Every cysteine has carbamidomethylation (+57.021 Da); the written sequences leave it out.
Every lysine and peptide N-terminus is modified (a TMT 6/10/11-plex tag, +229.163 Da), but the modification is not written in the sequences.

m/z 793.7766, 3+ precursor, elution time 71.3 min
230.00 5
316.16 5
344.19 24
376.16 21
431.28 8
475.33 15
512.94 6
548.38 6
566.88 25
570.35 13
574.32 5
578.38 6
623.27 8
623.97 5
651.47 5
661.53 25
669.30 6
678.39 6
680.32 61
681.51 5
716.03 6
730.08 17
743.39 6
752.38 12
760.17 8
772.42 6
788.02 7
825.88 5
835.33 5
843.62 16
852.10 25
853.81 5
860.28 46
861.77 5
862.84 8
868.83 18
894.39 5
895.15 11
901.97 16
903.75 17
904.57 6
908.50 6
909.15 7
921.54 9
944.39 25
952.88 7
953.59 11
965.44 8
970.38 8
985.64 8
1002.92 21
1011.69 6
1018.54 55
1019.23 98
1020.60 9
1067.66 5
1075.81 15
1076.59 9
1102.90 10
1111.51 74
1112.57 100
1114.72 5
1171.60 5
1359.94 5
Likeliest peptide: NPHVALYALEVMESVVK + a sodium ion in place of a proton (+21.982 Da) (site open)
How sure: highly likely
Runners-up: none in contention
Neutral mass: 2378.308 Da
Assigned peaks: 316.16 is a1 | 344.19 is b1 | 376.16 is y1 | 431.28 is b6^2 | 475.33 is y2 | 512.94 is b7^2 | 548.38 is b8^2 | 574.32 is y3 | 578.38 is b3 | 661.53 is y4 | 678.39 is y10^2 | 680.32 is b10^2 | 730.08 is b11^2 | 760.17 is y11^2 | 772.42 is y5-H2O | 788.02 is precursor-H2O^3 | 852.10 is y13^2 | 860.28 is b13^2 | 894.39 is b14-H2O^2 | 901.97 is y14^2 | 903.75 is b14^2 | 921.54 is y6 | 944.39 is b15-H2O^2 or b15-NH3^2 | 952.88 is b15^2 | 1002.92 is b16^2 | 1018.54 is y16^2 | 1020.60 is y7 | 1171.60 is y8

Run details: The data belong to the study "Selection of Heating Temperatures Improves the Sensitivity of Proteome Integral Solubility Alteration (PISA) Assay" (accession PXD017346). The sample originates from Homo sapiens. Recorded for this sample: material: cell line lysate. Enzyme: trypsin. Instrument: Orbitrap Fusion; fragmentation: CID. Fragment tolerance: 0.5 m/z.